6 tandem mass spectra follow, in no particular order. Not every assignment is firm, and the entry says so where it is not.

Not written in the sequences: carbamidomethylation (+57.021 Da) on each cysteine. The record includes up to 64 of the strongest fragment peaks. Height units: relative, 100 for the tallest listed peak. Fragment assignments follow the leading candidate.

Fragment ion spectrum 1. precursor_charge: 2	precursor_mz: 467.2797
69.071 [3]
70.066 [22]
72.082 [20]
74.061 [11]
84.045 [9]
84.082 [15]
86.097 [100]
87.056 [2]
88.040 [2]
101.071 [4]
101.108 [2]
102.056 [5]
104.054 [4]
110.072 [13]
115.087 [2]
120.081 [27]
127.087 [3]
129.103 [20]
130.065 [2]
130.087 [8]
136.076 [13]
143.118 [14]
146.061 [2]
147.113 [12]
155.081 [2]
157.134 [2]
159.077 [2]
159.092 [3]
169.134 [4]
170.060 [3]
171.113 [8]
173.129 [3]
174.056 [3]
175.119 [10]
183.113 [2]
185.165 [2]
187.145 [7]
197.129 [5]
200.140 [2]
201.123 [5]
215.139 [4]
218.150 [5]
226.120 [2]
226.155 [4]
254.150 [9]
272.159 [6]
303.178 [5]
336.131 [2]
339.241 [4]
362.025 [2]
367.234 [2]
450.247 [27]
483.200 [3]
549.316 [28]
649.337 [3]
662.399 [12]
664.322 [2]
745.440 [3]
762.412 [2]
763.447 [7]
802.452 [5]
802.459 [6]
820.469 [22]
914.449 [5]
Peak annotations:
m/z 175.119: y1
m/z 303.178: y3
m/z 450.247: y4
m/z 549.316: y5
m/z 662.399: y6
m/z 763.447: y7
m/z 820.469: y8
m/z 171.113: b2
m/z 272.159: b3
m/z 745.440: y7-H2O
m/z 802.459: y8-H2O
m/z 254.150: b3-H2O
m/z 367.234: b4-H2O
m/z 143.118: a2
m/z 159.077: internal-GT
m/z 187.145: internal-TL-CO
m/z 197.129: internal-TL-H2O
m/z 215.139: internal-TL
m/z 72.082: V immonium
m/z 74.061: T immonium
m/z 86.097: L/I immonium
m/z 120.081: F immonium
Leading candidate: IGTLVFGAR (prob. 98%)
PTMs: none | Theoretical neutral mass: 932.5444 Da | Share of listed intensity explained: 61% | Protein: tRNA-specific adenosine deaminase (tadA, A0A2T4XXF8)

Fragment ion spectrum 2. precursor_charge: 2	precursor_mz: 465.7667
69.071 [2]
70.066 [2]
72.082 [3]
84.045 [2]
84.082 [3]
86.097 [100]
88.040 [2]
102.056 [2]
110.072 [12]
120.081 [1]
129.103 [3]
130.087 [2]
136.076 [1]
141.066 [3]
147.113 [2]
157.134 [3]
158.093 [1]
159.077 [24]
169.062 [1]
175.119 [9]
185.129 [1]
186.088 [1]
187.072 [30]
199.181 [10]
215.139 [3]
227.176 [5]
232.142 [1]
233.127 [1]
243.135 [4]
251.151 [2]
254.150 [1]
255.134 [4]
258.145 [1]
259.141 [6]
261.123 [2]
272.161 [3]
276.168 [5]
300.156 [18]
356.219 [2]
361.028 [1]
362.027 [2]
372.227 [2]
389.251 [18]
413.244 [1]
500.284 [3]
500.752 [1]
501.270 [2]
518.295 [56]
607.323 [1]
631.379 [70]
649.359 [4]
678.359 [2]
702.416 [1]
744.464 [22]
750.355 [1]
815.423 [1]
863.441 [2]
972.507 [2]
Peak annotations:
m/z 175.119: y1
m/z 276.168: y2
m/z 389.251: y3
m/z 518.295: y4
m/z 631.379: y5
m/z 744.464: y6
m/z 187.072: b2
m/z 300.156: b3
m/z 413.244: b4
m/z 158.093: y1-NH3
m/z 259.141: y2-NH3
m/z 372.227: y3-NH3
m/z 500.284: y4-H2O
m/z 501.270: y4-NH3
m/z 169.062: b2-H2O
m/z 88.040: a1
m/z 159.077: a2
m/z 272.161: a3
m/z 157.134: internal-AL-CO
m/z 185.129: internal-AL
m/z 199.181: internal-LL-CO
m/z 215.139: internal-IT
m/z 227.176: internal-LL
m/z 243.135: internal-LE
m/z 356.219: internal-LLE
m/z 84.045: E-H2O immonium
m/z 86.097: L/I immonium
m/z 102.056: E immonium
Leading candidate: DALLEITR (prob. 95%)
PTMs: none | Theoretical neutral mass: 929.5182 Da | Share of listed intensity explained: 86%

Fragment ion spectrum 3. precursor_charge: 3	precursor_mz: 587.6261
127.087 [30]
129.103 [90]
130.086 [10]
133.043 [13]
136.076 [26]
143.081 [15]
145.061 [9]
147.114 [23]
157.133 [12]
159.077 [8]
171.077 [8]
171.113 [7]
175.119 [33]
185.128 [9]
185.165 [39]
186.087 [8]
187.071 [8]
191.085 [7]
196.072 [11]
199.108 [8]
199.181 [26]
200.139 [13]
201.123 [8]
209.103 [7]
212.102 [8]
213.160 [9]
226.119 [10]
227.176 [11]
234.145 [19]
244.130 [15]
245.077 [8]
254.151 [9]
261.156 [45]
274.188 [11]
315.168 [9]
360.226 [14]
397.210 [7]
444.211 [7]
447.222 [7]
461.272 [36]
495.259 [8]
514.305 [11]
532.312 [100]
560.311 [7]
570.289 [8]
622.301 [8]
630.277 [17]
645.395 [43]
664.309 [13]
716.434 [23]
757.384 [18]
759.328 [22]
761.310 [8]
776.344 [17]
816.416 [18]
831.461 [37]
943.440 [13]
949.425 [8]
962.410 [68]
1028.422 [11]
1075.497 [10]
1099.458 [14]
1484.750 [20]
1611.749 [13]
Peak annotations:
m/z 147.114: y1
m/z 962.410: y8
m/z 129.103: y1-H2O
m/z 130.086: y1-NH3
m/z 630.277: y5-NH3
Leading candidate: QQITTLNDSLENQEK (prob. 60%)

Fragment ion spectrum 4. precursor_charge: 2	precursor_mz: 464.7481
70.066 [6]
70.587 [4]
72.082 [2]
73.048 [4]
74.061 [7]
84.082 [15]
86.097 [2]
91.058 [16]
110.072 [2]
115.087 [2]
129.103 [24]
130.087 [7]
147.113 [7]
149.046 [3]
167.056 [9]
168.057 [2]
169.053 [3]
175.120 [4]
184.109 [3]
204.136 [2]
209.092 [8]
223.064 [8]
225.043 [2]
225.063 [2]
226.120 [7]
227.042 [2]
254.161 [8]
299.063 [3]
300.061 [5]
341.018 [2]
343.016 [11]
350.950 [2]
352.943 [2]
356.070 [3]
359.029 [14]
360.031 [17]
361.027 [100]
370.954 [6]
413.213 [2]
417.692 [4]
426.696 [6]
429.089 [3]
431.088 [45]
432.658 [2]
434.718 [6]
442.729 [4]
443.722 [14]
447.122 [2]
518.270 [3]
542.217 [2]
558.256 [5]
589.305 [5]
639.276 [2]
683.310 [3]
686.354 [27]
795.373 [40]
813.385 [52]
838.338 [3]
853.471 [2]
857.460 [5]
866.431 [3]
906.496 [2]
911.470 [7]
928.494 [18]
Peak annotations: none
Leading candidate: not identified

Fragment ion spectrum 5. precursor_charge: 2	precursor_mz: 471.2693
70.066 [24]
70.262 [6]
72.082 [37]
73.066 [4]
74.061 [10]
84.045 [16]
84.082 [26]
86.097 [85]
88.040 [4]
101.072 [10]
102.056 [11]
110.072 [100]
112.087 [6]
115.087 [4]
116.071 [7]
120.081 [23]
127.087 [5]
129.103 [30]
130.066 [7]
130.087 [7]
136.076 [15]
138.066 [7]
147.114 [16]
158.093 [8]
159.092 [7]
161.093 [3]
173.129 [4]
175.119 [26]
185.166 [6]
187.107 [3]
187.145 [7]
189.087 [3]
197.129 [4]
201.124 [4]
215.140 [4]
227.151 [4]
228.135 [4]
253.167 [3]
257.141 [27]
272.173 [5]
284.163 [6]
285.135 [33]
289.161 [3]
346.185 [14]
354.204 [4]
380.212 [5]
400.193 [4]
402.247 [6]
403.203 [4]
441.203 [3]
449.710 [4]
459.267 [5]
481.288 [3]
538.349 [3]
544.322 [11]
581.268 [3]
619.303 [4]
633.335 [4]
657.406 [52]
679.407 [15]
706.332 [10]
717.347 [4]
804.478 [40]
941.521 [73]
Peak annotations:
m/z 175.119: y1
m/z 544.322: y5
m/z 657.406: y6
m/z 804.478: y7
m/z 285.135: b2
m/z 158.093: y1-NH3
m/z 380.212: b3-H2O
m/z 257.141: a2
m/z 228.135: internal-QV
m/z 72.082: V immonium
m/z 84.045: Q-NH3 immonium
m/z 86.097: L/I immonium
m/z 101.072: Q immonium
m/z 110.072: H immonium
m/z 112.087: R-NH3 immonium
m/z 120.081: F immonium
Leading candidate: HFLQVAAR (prob. 85%)
PTMs: none | Theoretical neutral mass: 940.5243 Da | Share of listed intensity explained: 54%

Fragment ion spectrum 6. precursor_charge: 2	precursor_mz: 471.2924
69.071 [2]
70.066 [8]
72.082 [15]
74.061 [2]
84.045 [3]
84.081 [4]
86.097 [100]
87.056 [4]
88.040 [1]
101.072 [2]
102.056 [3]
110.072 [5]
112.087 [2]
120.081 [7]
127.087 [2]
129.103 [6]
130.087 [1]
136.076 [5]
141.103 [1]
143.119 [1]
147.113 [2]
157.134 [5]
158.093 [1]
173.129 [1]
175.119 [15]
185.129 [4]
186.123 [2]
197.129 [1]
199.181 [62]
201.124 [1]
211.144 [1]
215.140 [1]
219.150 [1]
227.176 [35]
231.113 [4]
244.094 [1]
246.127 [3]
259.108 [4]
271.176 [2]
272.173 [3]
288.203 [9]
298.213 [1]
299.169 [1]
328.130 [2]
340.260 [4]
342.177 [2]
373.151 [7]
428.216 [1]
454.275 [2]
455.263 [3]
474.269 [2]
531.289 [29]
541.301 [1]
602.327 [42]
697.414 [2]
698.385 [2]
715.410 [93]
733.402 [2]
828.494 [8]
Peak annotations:
m/z 175.119: y1
m/z 288.203: y2
m/z 474.269: y4
m/z 531.289: y5
m/z 602.327: y6
m/z 715.410: y7
m/z 828.494: y8
m/z 227.176: b2
m/z 340.260: b3
m/z 158.093: y1-NH3
m/z 271.176: y2-NH3
m/z 698.385: y7-NH3
m/z 199.181: a2
m/z 157.134: internal-LA-CO
m/z 185.129: internal-LA
m/z 244.094: internal-GGE
m/z 298.213: internal-ILA
m/z 299.169: internal-LAGG
m/z 84.045: E-H2O immonium
m/z 86.097: L/I immonium
m/z 102.056: E immonium
m/z 112.087: R-NH3 immonium
Leading candidate: IILAGGELR (prob. 98%)
PTMs: none | Theoretical neutral mass: 940.5706 Da | Share of listed intensity explained: 79%

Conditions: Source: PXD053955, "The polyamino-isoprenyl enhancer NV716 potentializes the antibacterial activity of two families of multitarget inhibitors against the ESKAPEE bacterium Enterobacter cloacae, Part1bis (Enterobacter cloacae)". In terms of species, the sample is from Enterobacter cloacae. Protease: trypsin. Instrument of acquisition: Q Exactive Plus. Processing: isotope clusters collapsed and converted to charge 1; other peaks left as measured.